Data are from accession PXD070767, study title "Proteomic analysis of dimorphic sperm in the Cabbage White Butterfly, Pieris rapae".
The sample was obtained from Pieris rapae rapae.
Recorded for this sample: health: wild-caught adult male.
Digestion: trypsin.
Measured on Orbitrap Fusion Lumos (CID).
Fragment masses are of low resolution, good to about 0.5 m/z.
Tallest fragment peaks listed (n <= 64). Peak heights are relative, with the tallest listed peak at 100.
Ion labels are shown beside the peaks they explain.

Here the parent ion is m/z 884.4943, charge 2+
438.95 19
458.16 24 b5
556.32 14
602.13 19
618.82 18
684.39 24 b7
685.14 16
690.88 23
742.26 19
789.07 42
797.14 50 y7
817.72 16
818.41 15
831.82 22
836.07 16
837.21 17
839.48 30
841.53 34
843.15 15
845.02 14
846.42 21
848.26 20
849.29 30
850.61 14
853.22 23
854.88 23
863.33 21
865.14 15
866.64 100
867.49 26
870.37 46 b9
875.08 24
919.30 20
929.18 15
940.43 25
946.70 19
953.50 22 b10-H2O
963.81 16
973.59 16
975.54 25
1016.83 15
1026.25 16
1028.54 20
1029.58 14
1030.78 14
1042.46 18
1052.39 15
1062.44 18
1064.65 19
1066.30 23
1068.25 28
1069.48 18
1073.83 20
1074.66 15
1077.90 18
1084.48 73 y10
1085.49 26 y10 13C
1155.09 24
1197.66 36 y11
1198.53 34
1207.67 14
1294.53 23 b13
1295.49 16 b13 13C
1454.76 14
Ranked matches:
1. ASALDLIGETPLLALDR (0.50)
2. ASALDIIGETPLLALDR (0.50)
Precursor neutral mass: 1766.974 Da